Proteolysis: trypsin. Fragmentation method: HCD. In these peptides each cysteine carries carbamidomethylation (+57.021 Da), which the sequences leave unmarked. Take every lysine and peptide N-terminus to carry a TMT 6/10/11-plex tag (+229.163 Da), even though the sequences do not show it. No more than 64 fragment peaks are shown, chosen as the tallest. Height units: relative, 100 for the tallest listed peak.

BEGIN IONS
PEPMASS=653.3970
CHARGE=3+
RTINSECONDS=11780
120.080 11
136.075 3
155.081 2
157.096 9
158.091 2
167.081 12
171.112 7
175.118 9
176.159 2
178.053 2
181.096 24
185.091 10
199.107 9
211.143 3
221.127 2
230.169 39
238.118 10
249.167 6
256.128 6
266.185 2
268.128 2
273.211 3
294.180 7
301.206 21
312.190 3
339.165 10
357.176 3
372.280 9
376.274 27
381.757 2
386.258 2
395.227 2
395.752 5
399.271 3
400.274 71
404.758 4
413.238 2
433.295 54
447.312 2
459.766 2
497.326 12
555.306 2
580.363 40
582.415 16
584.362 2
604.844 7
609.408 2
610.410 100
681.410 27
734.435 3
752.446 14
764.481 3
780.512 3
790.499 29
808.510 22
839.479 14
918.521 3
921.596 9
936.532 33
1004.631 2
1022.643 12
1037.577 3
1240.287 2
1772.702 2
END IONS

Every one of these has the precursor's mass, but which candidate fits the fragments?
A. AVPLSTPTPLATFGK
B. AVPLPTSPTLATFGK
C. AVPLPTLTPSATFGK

Option C, AVPLPTLTPSATFGK.

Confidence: 99%
Peak identities: [(120.080, "imm(F)"), (157.096, "int(PS-CO)"), (167.081, "int(PS-H2O)"), (171.112, "int(PT-CO)"), (181.096, "int(PT-H2O)"), (185.091, "int(PS)"), (199.107, "int(PT)"), (211.143, "int(PL)"), (230.169, "tag ion"), (238.118, "int(PSA-H2O)"), (256.128, "int(PSA)"), (273.211, "a1"), (294.180, "int(LPT-H2O)"), (301.206, "b1"), (312.190, "int(LPT)"), (357.176, "int(TPSA)"), (372.280, "a2"), (376.274, "y1"), (400.274, "b2"), (413.238, "int(PTLT)"), (433.295, "y2"), (459.766, "y7-H2O++"), (497.326, "b3"), (580.363, "y3"), (582.415, "a4"), (610.410, "b4"), (681.410, "y4"), (734.435, "y5-H2O"), (752.446, "y5"), (780.512, "a6"), (790.499, "b6-H2O"), (808.510, "b6"), (839.479, "y6"), (918.521, "y7-H2O"), (921.596, "b7"), (936.532, "y7"), (1004.631, "b8-H2O"), (1022.643, "b8"), (1037.577, "y8")]